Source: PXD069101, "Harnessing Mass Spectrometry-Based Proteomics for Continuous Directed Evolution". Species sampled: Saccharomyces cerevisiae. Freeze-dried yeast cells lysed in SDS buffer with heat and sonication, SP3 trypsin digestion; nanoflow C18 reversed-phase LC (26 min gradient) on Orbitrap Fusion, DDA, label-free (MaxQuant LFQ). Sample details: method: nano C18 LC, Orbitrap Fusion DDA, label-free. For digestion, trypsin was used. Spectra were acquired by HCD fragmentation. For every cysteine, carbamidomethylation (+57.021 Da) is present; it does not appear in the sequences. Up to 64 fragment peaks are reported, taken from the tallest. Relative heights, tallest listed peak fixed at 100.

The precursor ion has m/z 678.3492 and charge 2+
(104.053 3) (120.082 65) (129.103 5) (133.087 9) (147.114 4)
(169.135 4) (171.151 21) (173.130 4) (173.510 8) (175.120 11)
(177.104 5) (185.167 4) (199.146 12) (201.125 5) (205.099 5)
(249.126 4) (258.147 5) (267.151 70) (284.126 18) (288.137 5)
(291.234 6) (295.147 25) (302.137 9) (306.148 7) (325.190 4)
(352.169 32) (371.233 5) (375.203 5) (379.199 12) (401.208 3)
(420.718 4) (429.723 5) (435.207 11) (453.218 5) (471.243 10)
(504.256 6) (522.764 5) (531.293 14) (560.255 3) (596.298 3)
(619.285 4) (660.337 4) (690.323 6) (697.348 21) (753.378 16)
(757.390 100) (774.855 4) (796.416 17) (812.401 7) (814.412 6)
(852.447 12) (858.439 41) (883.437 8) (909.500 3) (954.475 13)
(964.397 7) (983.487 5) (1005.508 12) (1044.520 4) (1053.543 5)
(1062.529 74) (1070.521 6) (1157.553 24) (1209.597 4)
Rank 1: VVSSMVSCIFAR
Chance of being right: 0.99
Modifications: only the fixed ones
Molecular formula: C58H98N16O17S2
Theoretical neutral mass: 1354.6737 Da
Precursor mass error: +7.5 ppm
Matched intensity: 21%
Bond coverage: 6 of 11
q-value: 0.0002
Observed mass: 1354.684 Da
Ions assigned: [(175.120, "y1"), (753.378, "y6"), (852.447, "y7"), (983.487, "y8"), (1070.521, "y9"), (1157.553, "y10"), (199.146, "b2"), (504.256, "b5"), (171.151, "a2"), (104.053, "imm M"), (120.082, "imm F")]